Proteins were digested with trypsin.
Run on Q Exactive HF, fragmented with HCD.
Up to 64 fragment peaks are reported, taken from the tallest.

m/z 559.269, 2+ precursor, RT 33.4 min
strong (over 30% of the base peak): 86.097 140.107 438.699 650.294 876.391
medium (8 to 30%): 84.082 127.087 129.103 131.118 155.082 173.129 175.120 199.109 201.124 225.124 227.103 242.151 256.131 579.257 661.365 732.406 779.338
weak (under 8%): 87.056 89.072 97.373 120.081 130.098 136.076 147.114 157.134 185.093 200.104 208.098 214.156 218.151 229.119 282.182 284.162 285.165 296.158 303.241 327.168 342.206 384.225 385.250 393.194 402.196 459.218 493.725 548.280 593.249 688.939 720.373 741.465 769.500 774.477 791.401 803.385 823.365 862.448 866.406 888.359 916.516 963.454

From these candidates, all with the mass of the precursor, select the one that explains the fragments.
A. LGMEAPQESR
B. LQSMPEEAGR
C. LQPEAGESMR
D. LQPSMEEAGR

C.

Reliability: 99%
Ion assignments: 175.120 y1; 393.194 y3; 579.257 y5; 650.294 y6; 779.338 y7; 876.391 y8; 438.699 y8(2+); 242.151 b2; 493.725 y9-18(2+); 225.124 b2-17; 214.156 a2; 199.109 PE-28 internal; 227.103 PE internal; 86.097 imm. L/I